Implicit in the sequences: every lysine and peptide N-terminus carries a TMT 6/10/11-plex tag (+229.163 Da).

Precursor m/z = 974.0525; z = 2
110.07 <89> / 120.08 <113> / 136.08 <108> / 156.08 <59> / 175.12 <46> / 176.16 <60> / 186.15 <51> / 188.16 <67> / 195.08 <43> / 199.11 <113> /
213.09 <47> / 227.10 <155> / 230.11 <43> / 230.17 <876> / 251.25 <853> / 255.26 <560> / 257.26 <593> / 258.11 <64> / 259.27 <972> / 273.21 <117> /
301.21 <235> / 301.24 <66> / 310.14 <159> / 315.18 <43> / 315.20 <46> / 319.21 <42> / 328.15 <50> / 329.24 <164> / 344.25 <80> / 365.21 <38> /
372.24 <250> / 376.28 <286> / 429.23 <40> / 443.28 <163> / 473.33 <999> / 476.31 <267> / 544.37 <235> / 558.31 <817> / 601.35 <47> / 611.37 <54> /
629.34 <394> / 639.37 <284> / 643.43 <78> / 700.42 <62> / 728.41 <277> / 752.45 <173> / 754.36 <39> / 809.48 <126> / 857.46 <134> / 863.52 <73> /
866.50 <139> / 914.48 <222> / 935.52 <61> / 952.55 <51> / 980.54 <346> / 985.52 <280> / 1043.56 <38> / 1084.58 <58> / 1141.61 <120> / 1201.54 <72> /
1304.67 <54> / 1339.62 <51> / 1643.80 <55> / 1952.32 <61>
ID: AAAN[+0.9840]AVEGAVGYVAPK 0.99
Mods: deamidation on N4; Explained intensity: 49%; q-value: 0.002; Measured neutral mass: 1946.090 Da; Residues whose order the peaks leave open: none
Fragment ions:
473.33 y2
230.17 whole tag
558.31 b4
629.34 b5
376.28 y1
985.52 b9
728.41 b6
372.24 b2
544.37 y3
301.21 b1
914.48 b8
443.28 b3
857.46 b7
1141.61 b11
273.21 a1
136.08 immonium Y
344.25 a2
643.43 y4
863.52 y6
258.11 internal-AAN[+0.9840]
700.42 a6
1084.58 b10
1304.67 b12
601.35 a5

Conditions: The sample comes from Lathyrus oleraceus subsp. oleraceus. Conditions of this sample: material: seed protein isolate. Digested with trypsin. Data acquired on Q Exactive.